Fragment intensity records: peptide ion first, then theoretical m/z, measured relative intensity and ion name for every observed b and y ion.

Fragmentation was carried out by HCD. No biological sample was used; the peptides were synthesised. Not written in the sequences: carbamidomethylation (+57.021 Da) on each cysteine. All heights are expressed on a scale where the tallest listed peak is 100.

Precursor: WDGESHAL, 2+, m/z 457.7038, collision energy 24
132.102; I=8 (y1)
203.139; I=10 (y2)
302.114; I=30 (b2)
340.198; I=7 (y3)
356.638; I=4 (b6^2+)
359.135; I=2 (b3)
392.156; I=5 (b7^2+)
427.230; I=25 (y4)
488.178; I=2 (b4)
556.273; I=10 (y5)
613.294; I=100 (y6)
712.269; I=4 (b6)
728.321; I=87 (y7)
783.306; I=14 (b7)

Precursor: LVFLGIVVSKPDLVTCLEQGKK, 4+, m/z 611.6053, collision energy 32
147.113; I=28 (y1)
213.160; I=100 (b2)
332.229; I=4 (y3)
360.228; I=25 (b3)
431.726; I=6 (y7^2+)
460.288; I=11 (y4)
482.250; I=17 (y8^2+)
530.334; I=13 (b5)
531.784; I=4 (y9^2+)
588.326; I=6 (y10^2+)
589.330; I=14 (y5)
601.001; I=14 (y16^3+)
638.696; I=7 (y17^3+)
657.703; I=31 (y18^3+)
694.366; I=28 (y12^2+)
695.398; I=21 (y19^3+)
702.414; I=15 (y6)
744.420; I=20 (y20^3+)
758.414; I=18 (y13^2+)
801.930; I=38 (y14^2+)
851.464; I=59 (y15^2+)
862.445; I=19 (y7)
900.998; I=83 (y16^2+)
957.540; I=10 (y17^2+)
963.493; I=29 (y8)
986.051; I=80 (y18^2+)
1042.593; I=11 (y19^2+)
1175.645; I=5 (y10)
1387.725; I=32 (y12)

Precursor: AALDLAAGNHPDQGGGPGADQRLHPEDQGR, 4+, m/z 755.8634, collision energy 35
143.081; I=33 (b2)
175.119; I=29 (y1)
232.140; I=5 (y2)
256.166; I=16 (b3)
360.199; I=85 (y3)
371.193; I=44 (b4)
475.226; I=17 (y4)
484.277; I=6 (b5)
618.316; I=100 (y10^2+)
696.326; I=20 (y20^3+)
701.321; I=42 (y6)
742.013; I=10 (y21^3+)
788.385; I=13 (y14^2+)
816.896; I=7 (y15^2+)
822.713; I=11 (y24^3+)
838.380; I=13 (y7)
845.406; I=9 (y16^2+)
846.392; I=27 (y25^3+)
873.917; I=22 (y17^2+)
922.429; I=11 (y27^3+)
930.438; I=12 (b28^3+)
937.946; I=34 (y18^2+)
951.464; I=10 (y8)
995.460; I=21 (y19^2+)
1035.491; I=19 (b22^2+)
1043.986; I=66 (y20^2+)
1235.624; I=9 (y10)

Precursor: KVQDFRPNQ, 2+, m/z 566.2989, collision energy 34
147.076; I=8 (y1)
228.171; I=18 (b2)
261.119; I=3 (y2)
356.229; I=7 (b3)
358.172; I=20 (y3)
387.716; I=1 (b6^2+)
388.688; I=1 (y6^2+)
436.243; I=1 (b7^2+)
452.717; I=3 (y7^2+)
471.256; I=16 (b4)
493.264; I=6 (b8^2+)
514.273; I=9 (y4)
618.325; I=2 (b5)
661.342; I=77 (y5)
774.426; I=7 (b6)
776.369; I=40 (y6)
904.427; I=100 (y7)
985.521; I=4 (b8)
1003.496; I=54 (y8)

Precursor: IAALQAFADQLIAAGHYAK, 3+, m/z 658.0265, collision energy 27
147.113; I=5 (y1)
185.128; I=100 (b2)
218.150; I=8 (y2)
256.166; I=98 (b3)
323.669; I=3 (y6^2+)
359.188; I=7 (y7^2+)
369.250; I=18 (b4)
381.213; I=10 (y3)
415.730; I=10 (y8^2+)
497.308; I=14 (b5)
518.272; I=7 (y4)
536.301; I=4 (y10^2+)
568.345; I=11 (b6)
575.294; I=36 (y5)
593.814; I=7 (y11^2+)
629.333; I=19 (y12^2+)
646.331; I=44 (y6)
702.867; I=49 (y13^2+)
715.414; I=7 (b7)
717.368; I=95 (y7)
738.386; I=87 (y14^2+)
786.451; I=5 (b8)
802.415; I=78 (y15^2+)
830.452; I=61 (y8)
858.957; I=44 (y16^2+)
894.476; I=73 (y17^2+)
901.478; I=5 (b9)
929.994; I=36 (y18^2+)
943.536; I=19 (y9)
1029.536; I=21 (b10)
1071.595; I=11 (y10)
1142.620; I=13 (b11)
1186.621; I=11 (y11)
1255.704; I=1 (b12)
1257.659; I=14 (y12)
1404.727; I=8 (y13)
1475.764; I=5 (y14)

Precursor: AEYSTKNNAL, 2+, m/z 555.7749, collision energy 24
132.102; I=22 (y1)
201.087; I=100 (b2)
203.139; I=13 (y2)
317.182; I=2 (y3)
364.150; I=22 (b3)
374.203; I=1 (y7^2+)
397.688; I=1 (b7^2+)
431.225; I=3 (y4)
451.182; I=9 (b4)
454.709; I=39 (b8^2+)
455.735; I=46 (y8^2+)
490.228; I=51 (b9^2+)
520.256; I=4 (y9^2+)
552.230; I=3 (b5)
559.320; I=12 (y5)
660.367; I=23 (y6)
680.325; I=2 (b6)
747.400; I=48 (y7)
794.368; I=3 (b7)
908.411; I=14 (b8)
910.463; I=63 (y8)
979.448; I=17 (b9)
1039.505; I=1 (y9)

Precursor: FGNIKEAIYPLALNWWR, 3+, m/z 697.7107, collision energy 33
175.119; I=68 (y1)
528.293; I=26 (y8^2+)
547.278; I=19 (y3)
661.320; I=51 (y4)
689.362; I=19 (b6)
760.399; I=29 (b7)
774.405; I=63 (y5)
845.442; I=100 (y6)
873.483; I=64 (b8)
958.526; I=53 (y7)
1036.546; I=47 (b9)
1055.578; I=80 (y8)